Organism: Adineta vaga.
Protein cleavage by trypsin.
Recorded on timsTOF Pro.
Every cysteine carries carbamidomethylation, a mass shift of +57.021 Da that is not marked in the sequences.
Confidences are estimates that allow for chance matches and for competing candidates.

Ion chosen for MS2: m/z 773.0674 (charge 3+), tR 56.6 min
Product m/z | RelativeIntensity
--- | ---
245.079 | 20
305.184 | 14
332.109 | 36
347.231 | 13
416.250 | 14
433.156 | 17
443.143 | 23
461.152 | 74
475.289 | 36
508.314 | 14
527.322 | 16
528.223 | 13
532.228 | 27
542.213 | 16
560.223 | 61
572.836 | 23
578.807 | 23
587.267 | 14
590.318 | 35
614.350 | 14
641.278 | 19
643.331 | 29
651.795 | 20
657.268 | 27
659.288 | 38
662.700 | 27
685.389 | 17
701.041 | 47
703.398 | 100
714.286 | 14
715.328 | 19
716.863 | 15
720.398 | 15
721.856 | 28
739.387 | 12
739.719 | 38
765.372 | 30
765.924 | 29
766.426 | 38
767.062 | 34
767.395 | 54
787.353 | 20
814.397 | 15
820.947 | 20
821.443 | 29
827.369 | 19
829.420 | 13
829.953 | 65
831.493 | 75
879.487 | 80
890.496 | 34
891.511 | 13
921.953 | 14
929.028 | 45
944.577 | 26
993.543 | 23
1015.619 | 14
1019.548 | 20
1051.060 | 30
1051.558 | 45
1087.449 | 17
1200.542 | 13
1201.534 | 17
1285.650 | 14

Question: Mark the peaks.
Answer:
m/z 305.18: y3 +SAK
m/z 475.29: y5 +GL
m/z 590.32: y6 +D
m/z 703.40: y7 +L
m/z 831.49: y8 +K
m/z 416.25: y8²⁺
m/z 944.58: y9 +I
m/z 1015.62: y10 +A
m/z 508.31: y10²⁺
m/z 572.84: y11²⁺ +E
m/z 765.92: y14²⁺ +KEE
m/z 829.95: y15²⁺ +Q
m/z 879.49: y16²⁺ +V
m/z 929.03: y17²⁺ +V
m/z 993.54: y18²⁺ +E
m/z 662.70: y18³⁺
m/z 1051.06: y19²⁺ +D
m/z 701.04: y19³⁺
m/z 739.39: y20³⁺ +D
m/z 332.11: b3 +TDD
m/z 461.15: b4 +E
m/z 560.22: b5 +V
m/z 659.29: b6 +V
m/z 787.35: b7 +Q
m/z 587.27: b10²⁺ +KEE
m/z 651.80: b11²⁺ +E
m/z 921.95: b16²⁺
m/z 685.39: y7-H2O
m/z 820.95: y15-H2O²⁺
m/z 821.44: y15-NH3²⁺
m/z 443.14: b4-H2O
m/z 542.21: b5-H2O
m/z 641.28: b6-H2O
m/z 433.16: a4
m/z 532.23: a5
m/z 767.06: precursor-H2O³⁺
m/z 767.40: precursor-NH3³⁺
m/z 245.08: int. DE
m/z 766.43: y14²⁺ 13C
m/z 1051.56: y19²⁺ 13C

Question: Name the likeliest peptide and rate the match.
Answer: {"TDDEVVQKEEEAIKLDGLSAK": "near certain, 99%"}